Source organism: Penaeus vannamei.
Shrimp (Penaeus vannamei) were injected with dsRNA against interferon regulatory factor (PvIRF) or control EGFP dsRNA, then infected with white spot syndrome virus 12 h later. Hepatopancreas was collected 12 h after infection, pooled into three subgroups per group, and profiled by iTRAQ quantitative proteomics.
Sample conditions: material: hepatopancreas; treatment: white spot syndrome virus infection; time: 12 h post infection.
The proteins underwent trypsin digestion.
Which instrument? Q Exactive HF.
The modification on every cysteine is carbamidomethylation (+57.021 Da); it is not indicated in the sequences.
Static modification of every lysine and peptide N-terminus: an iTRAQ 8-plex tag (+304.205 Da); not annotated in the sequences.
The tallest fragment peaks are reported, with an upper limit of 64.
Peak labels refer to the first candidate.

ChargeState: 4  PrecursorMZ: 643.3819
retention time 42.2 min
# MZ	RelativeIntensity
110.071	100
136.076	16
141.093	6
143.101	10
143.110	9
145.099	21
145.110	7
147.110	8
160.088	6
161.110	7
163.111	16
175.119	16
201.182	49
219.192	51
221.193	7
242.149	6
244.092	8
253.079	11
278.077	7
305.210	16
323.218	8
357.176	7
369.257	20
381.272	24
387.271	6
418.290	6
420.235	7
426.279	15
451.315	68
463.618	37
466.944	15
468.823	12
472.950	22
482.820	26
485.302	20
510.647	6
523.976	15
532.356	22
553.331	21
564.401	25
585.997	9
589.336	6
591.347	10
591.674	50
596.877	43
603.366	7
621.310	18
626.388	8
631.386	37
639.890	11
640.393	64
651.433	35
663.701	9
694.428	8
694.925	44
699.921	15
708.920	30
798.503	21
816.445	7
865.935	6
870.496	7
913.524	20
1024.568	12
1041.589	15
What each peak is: {"y1 +K": 451.315, "y2 +L": 564.401, "y3 +S": 651.433, "y4 +F": 798.503, "y5 +D": 913.524, "y6 +Q": 1041.589, "b1^2 +K": 369.257, "b2^2 +N": 426.279, "b3^2 +L": 482.820, "b4^2 +V": 532.356, "b5^2 +E": 596.877, "b6^2 +S": 640.393, "b7^2 +H": 708.920, "b7^3": 472.950, "b8^3 +I": 510.647, "b9^3 +Q": 553.331, "b10^3 +D": 591.674, "y6-17": 1024.568, "b6-18^2": 631.386, "b7-18^2": 699.921, "int. IQ": 242.149, "int. QD": 244.092, "int. IQD": 357.176, "imm. H": 110.071, "intact tag": 305.210}
Peptide candidates: {"KNLVESHIQDFSLK": "99%"}
Chemical formula: C95[13C]21H192N29[15N]3O32; Theoretical neutral mass: 2569.4996 Da; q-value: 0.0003; Precursor neutral mass: 2569.498 Da